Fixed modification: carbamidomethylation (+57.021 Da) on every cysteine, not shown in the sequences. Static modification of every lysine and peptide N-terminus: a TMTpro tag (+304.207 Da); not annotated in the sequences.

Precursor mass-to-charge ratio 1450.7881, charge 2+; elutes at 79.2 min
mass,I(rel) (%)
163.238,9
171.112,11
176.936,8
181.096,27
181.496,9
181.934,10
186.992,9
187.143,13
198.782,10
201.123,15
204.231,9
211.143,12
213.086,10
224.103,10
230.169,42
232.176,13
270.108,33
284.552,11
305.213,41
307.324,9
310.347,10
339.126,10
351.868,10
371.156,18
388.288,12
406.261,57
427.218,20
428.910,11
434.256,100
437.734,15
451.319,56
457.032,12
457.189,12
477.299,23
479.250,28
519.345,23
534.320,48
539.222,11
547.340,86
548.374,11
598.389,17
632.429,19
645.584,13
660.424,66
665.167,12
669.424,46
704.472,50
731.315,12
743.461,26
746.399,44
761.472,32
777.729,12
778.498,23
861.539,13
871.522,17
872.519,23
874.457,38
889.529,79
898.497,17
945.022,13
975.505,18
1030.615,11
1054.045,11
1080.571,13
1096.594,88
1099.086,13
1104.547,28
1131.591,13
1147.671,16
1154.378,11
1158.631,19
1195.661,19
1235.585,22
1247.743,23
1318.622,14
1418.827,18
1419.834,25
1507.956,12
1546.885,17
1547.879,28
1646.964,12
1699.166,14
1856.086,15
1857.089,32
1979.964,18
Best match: ELLTQPGDWTLFVPTNDAFK [99%]
Monoisotopic mass: 2899.5617 Da | Explained intensity: 43% | Bond coverage: 12 of 19 | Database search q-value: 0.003 | Protein: Periostin (POSTN, Q15063) | Taxon: Homo sapiens | Measured neutral mass: 2899.562 Da | Order not fixed by the main ion series: P6-D8, W9-F12, P14-T15, N16-D17
Matched peaks: y1 451.319 | y2 598.389 | y3 669.424 | y5 898.497 | y7 1096.594 | y8 1195.661 | b1 434.256 | b2 547.340 | b3 660.424 | b4 761.472 | b5 889.529 | b8 1158.631 | b4-H2O 743.461 | b5-H2O 871.522 | a1 406.261 | a2 519.345 | a3 632.429 | a5 861.539 | int PGD 270.108 | whole tag 305.213

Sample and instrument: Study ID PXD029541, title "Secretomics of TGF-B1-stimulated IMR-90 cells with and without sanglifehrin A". Sample origin: Homo sapiens. Conditions of this sample: strain: IMR-90; material: lung fibroblast culture supernatant (secretome); method: TMT multiplexed, Orbitrap Fusion Lumos; extract: tryptic peptides. Peptides were produced with trypsin as the protease.